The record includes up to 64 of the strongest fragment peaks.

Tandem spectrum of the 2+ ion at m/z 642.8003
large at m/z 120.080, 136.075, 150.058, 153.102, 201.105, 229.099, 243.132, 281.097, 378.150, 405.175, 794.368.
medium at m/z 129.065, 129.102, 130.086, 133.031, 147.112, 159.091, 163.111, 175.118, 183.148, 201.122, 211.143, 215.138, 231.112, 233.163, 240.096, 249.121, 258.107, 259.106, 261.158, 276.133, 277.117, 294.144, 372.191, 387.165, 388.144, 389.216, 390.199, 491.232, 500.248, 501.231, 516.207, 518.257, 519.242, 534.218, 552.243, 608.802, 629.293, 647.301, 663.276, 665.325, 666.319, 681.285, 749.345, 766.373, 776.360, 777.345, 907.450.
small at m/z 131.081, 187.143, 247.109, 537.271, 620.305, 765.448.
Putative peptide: IEFEQFLPMM - 99%
Calculated mass: 1283.5930 Da | Explained intensity: 75% | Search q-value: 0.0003 | Taxon: Mus musculus | Termini: one end was not made by the enzyme
Ions assigned:
ion	m/z
internal PM-CO	201.105
internal PM	229.099
y3	378.150
immonium F	120.080
y1	150.058
y2	281.097
internal FEQ	405.175
b2	243.132
b6	794.368
internal EF	277.117
a2	215.138
b5	647.301
internal EQ	258.107
b3	390.199
internal QFL	389.216
internal FEQ-H2O	387.165
internal QF	276.133
internal FEQF	552.243
internal EQ-H2O	240.096
internal FL	261.158
b4-H2O	501.231
internal EQFL	518.257
b7	907.450
internal EFEQ	534.218
b4	519.242
internal EF-CO	249.121
internal LP-CO	183.148
b3-H2O	372.191
internal LP	211.143
a6	766.373
internal EF-H2O	259.106
internal FL-CO	233.163
y4	491.232
b6-NH3	777.345
b6-H2O	776.360
b5-H2O	629.293

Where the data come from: Species: Mus musculus. Sample conditions: strain: C57BL/6J; material: quadriceps muscle; extract: multiplexed kinase inhibitor bead enrichment. The protease used was trypsin. MS instrument: Q Exactive HF | fragmentation: HCD.